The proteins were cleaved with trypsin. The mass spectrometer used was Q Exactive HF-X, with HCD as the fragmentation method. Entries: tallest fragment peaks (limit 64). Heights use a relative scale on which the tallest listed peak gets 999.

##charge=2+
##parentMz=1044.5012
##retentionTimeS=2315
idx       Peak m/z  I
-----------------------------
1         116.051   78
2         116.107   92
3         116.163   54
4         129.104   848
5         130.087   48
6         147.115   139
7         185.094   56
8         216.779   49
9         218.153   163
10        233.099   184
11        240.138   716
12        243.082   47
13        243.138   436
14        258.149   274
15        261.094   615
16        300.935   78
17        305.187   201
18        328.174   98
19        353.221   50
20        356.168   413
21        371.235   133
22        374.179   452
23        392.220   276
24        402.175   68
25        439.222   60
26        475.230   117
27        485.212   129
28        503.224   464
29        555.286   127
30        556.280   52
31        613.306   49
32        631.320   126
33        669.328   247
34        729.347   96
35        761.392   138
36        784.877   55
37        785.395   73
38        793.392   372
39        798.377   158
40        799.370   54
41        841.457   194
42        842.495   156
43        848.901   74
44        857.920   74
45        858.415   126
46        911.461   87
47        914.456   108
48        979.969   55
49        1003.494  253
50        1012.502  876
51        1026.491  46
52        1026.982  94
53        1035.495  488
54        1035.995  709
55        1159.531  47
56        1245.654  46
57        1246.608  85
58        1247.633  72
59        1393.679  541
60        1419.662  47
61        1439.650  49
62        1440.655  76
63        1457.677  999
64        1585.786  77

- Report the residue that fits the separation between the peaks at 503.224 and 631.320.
  For a gap of 128.096, the match is lysine (K), with residue mass 128.095.

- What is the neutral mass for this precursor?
  2086.988 Da = 2 × (m/z − 1.00728).

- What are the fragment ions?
  1457.677 y(13), 1012.502 y(9), 129.104 y(1)-H2O, 240.138 int. EK-H2O, 1035.995 parent-NH3++, 261.094 b(2), 1393.679 y(13)-CH4SO, 1035.495 parent-H2O++, 503.224 b(4), 374.179 b(3), 243.138 int. LE, 356.168 b(3)-H2O, 793.392 y(14)++, 392.220 y(4), 258.149 int. EK, 669.328 y(6), 305.187 y(3), 233.099 a(2), 218.153 y(2), 798.377 y(7), 147.115 y(1), 761.392 y(14)-CH4SO++, 371.235 int. LEK, 485.212 b(4)-H2O, 555.286 y(5), 858.415 y(15)++ M+1, 631.320 b(5), 475.230 a(4), 914.456 y(16)++, 729.347 y(13)++, 911.461 y(8), 1585.786 y(14), 1440.655 y(13)-NH3, 848.901 y(15)-H2O++, 857.920 y(15)++, 784.877 y(14)-NH3++, 979.969 y(17)++, 353.221 int. LEK-H2O, 613.306 b(5)-H2O, 130.087 y(1)-NH3, 243.082 b(2)-H2O, 1419.662 b(12)

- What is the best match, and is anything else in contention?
  EMLEKPNSM(+15.99)TLENYSSAK - 99%

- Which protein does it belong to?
  DNA-directed RNA polymerase subunit omega (rpoZ, A0A291KIU7, Brochothrix thermosphacta), residues 30 to 47.

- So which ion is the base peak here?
  The peak at m/z 1457.677 belongs to y(13), i.e. the last 13 residues (PNSMTLENYSSAK), charge 1+.

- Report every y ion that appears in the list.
  y1, y2, y3, y4, y5, y6, y7, y8, y9, y13, y14, y15, y16 and y17.

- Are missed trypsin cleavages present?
  Zero missed sites.